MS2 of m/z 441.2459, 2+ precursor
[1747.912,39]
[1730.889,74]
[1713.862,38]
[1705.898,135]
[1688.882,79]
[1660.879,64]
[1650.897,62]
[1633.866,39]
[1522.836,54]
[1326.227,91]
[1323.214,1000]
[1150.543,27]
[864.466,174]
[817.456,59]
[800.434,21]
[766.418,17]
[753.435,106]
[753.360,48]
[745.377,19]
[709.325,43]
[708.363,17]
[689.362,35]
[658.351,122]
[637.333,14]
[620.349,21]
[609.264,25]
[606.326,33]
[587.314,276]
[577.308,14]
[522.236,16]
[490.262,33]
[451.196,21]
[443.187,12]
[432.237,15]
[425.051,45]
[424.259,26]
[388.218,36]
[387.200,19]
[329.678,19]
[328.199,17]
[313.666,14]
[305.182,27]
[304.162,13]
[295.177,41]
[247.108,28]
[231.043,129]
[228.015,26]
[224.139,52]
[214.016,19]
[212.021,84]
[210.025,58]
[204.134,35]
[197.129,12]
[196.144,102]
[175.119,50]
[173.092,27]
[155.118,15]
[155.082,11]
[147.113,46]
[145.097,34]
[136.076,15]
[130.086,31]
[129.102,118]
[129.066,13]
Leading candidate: QIHDALGK
Probability: 0.65
Alternative assignments: LRGYSTGK (0.05); anything else (0.30)
Different peptides fit this precursor.
Neutral mass: 880.477 Da
Peak assignments for the leading candidate: y1-18 at 129.102; y1-17 at 130.086; y1 at 147.113; y2 at 204.134; b2-18 at 224.139; parent-18^2 at 432.237; y7 at 753.435

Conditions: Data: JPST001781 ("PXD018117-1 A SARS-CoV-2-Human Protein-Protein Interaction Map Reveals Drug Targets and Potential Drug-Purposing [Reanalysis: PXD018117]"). Proteins were digested with trypsin. The mass spectrometer was Q Exactive Plus.